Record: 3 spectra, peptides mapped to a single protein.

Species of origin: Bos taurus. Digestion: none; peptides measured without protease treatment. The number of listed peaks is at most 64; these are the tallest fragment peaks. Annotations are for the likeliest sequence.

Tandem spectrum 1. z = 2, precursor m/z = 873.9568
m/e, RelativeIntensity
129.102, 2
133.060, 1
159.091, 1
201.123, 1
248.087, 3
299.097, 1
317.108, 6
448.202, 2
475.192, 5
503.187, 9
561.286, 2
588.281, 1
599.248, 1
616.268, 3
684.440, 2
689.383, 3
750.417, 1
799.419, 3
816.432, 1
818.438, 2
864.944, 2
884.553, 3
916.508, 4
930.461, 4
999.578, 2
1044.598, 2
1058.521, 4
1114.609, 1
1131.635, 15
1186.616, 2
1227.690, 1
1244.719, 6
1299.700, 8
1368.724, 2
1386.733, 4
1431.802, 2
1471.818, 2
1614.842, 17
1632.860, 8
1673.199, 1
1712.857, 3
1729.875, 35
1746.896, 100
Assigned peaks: 133.060 = y1; 248.087 = y2; 448.202 = y4; 561.286 = y5; 689.383 = y6; 916.508 = y8; 1044.598 = y9; 1131.635 = y10; 1244.719 = y11; 816.432 = y14++; 317.108 = b3; 503.187 = b4; 616.268 = b5; 930.461 = b8; 1058.521 = b9; 1186.616 = b10; 1299.700 = b11; 1386.733 = b12; 750.417 = b13++; 1614.842 = b14; 1114.609 = y10-NH3; 1227.690 = y11-NH3; 299.097 = b3-H2O; 599.248 = b5-NH3; 1368.724 = b12-H2O; 475.192 = a4; 864.944 = precursor-H2O++; 1746.896 = precursor; 159.091 = Imm-W
First choice: DSNWISKVQKLSLDN
Confidence: almost certain

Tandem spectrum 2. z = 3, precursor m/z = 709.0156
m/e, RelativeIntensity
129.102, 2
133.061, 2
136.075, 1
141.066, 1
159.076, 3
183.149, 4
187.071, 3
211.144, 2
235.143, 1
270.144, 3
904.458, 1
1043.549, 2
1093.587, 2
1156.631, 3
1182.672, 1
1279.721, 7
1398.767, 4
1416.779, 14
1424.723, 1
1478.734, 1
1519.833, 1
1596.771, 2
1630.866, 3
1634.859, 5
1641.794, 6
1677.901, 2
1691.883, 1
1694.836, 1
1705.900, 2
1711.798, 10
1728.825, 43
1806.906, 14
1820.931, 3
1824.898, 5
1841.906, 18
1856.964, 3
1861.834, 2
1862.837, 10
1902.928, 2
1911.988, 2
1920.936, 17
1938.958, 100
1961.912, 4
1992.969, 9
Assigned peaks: 133.061 = y1; 1478.734 = y13; 1641.794 = y14; 1728.825 = y15; 1841.906 = y16; 1938.958 = y17; 187.071 = b2; 904.458 = b8; 1705.900 = b15; 1820.931 = b16; 1992.969 = b18; 1711.798 = y15-NH3; 1824.898 = y16-NH3; 1920.936 = y17-H2O; 159.076 = a2; 1677.901 = a15; 183.149 = int PL-CO; 211.144 = int PL; 136.075 = Imm-Y
First choice: GEPLSYTRFSLARQVDGDN
Confidence: almost certain
Another precursor seems to contribute: DHQVIHHILPTEPLPEPGP (3+, m/z 709.38): 270.144 = y3; 1093.587 = b9; 1630.866 = b14; 1856.964 = b16

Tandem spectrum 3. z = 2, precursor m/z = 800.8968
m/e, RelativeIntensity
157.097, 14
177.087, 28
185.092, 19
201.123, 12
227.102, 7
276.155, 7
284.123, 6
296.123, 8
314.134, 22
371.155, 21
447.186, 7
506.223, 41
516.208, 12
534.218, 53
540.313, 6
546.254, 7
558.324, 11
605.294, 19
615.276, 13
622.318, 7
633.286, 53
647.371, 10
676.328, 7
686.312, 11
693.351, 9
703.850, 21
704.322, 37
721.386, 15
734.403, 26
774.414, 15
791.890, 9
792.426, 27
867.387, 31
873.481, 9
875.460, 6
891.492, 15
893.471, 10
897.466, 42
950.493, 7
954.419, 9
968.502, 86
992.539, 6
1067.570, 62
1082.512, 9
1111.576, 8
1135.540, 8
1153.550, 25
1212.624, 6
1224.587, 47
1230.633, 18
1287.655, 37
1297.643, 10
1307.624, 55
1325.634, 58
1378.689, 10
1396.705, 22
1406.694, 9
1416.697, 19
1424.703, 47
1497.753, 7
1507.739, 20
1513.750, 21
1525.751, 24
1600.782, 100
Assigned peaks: 177.087 = y2; 276.155 = y3; 647.371 = y7; 734.403 = y8; 897.466 = y9; 968.502 = y10; 1067.570 = y11; 1230.633 = y12; 1287.655 = y13; 1416.697 = y14; 1513.750 = y15; 185.092 = b2; 314.134 = b3; 371.155 = b4; 534.218 = b5; 633.286 = b6; 704.322 = b7; 867.387 = b8; 954.419 = b9; 1082.512 = b10; 1153.550 = b11; 1224.587 = b12; 1325.634 = b13; 1424.703 = b14; 1525.751 = b15; 950.493 = y10-H2O; 1212.624 = y12-H2O; 296.123 = b3-H2O; 516.208 = b5-H2O; 615.276 = b6-H2O; 686.312 = b7-H2O; 1135.540 = b11-H2O; 1307.624 = b13-H2O; 1406.694 = b14-H2O; 703.850 = b14-H2O++; 1507.739 = b15-H2O; 157.097 = a2; 506.223 = a5; 605.294 = a6; 676.328 = a7; 1297.643 = a13; 1396.705 = a14; 1497.753 = a15; 791.890 = precursor-H2O++; 1600.782 = precursor; 201.123 = int TV; 227.102 = int PE; 284.123 = int PEG; 447.186 = int PEGY; 546.254 = int PEGYV
First choice: SPEGYVAYSKAATVTG
Confidence: almost certain

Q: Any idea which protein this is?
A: Transferrin receptor protein 1 (TFRC, A0AAA9U1C1).

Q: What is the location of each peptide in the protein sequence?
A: GEPLSYTRFSLARQVDGDN (52-70), SPEGYVAYSKAATVTG (261-276), DSNWISKVQKLSLDN (571-585).

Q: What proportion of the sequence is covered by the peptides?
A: Together they cover 50 out of 806 residues (6%).